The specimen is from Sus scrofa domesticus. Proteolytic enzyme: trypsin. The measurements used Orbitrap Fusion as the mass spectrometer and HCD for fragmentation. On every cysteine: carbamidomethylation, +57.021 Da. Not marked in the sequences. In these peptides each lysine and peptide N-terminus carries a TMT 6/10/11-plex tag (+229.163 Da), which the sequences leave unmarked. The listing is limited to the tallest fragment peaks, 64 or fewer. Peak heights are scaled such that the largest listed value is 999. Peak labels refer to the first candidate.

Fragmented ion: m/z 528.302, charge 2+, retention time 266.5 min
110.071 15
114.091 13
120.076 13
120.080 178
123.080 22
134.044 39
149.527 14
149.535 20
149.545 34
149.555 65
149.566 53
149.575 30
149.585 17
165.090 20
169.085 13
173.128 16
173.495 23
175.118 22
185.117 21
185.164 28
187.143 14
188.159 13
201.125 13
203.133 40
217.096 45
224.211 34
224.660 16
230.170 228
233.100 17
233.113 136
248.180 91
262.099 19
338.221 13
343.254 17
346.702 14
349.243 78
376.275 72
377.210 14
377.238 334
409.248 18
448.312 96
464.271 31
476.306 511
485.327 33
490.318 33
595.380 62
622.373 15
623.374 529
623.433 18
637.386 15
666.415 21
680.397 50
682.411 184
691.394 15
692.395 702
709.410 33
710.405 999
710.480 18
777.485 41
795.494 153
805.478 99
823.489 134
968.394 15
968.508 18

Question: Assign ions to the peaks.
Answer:
134.044 → y1 +D
233.113 → y2 +V
377.238 → b1 +F
476.306 → b2 +V
623.374 → b3 +F
710.405 → b4 +S
823.489 → b5 +L
692.395 → b4-H2O
805.478 → b5-H2O
349.243 → a1
448.312 → a2
595.380 → a3
682.411 → a4
795.494 → a5
120.080 → immonium F
230.170 → whole tag

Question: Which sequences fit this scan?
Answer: FVFSLVD
Assignment confidence: 98%